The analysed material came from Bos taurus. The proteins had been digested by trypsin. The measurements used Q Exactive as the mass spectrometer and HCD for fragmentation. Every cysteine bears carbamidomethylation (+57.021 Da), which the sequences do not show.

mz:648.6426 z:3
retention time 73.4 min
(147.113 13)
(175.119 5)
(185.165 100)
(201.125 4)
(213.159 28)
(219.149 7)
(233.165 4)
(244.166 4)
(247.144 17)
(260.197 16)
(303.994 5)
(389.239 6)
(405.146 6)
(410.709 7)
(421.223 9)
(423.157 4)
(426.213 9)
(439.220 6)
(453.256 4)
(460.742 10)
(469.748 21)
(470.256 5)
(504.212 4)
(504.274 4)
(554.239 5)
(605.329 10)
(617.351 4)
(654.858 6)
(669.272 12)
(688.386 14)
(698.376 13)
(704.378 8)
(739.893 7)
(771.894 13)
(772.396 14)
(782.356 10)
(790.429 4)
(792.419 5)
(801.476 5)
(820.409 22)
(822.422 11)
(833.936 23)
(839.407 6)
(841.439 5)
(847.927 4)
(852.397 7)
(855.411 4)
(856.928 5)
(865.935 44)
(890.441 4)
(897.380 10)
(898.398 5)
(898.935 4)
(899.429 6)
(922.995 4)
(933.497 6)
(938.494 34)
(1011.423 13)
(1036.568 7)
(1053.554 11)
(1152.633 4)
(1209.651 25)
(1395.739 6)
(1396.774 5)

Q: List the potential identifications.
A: FSNRPFALNDLDDYEK (99%)

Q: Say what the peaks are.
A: 147.113 = y1; 439.220 = y3; 554.239 = y4; 669.272 = y5; 782.356 = y6; 897.380 = y7; 1011.423 = y8; 855.411 = y14++; 898.935 = y15++; 820.409 = b7; 410.709 = b7++; 933.497 = b8; 792.419 = a7
Apparently also in the isolation window: VISTM[Oxidation]SVGVDHLALDEIK, charge 3, m/z 648.34; its peaks: 213.159 = b2; 260.197 = y2; 389.239 = y3; 617.351 = y5; 688.386 = y6; 801.476 = y7; 1053.554 = y9; 1209.651 = y11; 1395.739 = y13